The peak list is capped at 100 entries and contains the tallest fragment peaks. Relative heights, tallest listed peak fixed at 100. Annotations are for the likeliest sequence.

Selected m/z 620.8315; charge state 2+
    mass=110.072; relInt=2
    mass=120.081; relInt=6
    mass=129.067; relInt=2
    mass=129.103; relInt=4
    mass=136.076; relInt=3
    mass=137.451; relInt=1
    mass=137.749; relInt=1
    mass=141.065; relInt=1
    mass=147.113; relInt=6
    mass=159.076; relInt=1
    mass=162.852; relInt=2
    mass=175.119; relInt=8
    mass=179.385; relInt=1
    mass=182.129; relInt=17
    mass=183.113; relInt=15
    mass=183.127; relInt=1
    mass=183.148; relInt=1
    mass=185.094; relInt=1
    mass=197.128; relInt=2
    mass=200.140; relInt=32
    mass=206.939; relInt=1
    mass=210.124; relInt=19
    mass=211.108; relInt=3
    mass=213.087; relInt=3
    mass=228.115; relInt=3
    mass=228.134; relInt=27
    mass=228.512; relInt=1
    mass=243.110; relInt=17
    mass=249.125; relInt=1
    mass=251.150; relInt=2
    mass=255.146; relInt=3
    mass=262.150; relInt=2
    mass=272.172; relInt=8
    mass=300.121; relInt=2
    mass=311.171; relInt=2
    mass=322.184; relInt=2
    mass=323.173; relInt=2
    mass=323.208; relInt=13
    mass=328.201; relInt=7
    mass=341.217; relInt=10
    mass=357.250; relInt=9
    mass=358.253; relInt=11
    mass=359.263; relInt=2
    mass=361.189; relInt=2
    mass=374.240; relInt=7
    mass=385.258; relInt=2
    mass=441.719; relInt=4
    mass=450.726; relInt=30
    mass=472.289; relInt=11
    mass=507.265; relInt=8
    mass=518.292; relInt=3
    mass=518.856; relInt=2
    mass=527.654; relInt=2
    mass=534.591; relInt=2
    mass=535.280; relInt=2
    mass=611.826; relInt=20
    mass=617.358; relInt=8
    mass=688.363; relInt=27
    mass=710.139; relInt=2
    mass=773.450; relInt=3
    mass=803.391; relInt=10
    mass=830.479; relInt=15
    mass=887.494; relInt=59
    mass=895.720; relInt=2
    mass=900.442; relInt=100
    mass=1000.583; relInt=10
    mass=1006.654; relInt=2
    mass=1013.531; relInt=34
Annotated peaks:
ion	m/z
y1	175.119
y2	272.172
y3	385.258
y4	472.289
y6	688.363
y7	803.391
y8	900.442
y8^2	450.726
y9	1013.531
y9^2	507.265
b2	228.134
b3	341.217
y2-17	255.146
y8-18^2	441.719
b2-18	210.124
b2-17	211.108
b3-18	323.208
a2	200.140
parent-18^2	611.826
int PD-28	185.094
int PD	213.087
int PDS	300.121
Interpretation: QVLPDSESLPR
Chance of being right: 99%
Other candidates: none
PTMs: none
Molecular formula: C53H89N15O19
Monoisotopic mass: 1239.6459 Da
Error: +2.0 ppm
Explained intensity: 60%

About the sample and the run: This one is from Homo sapiens. Frag. method: HCD.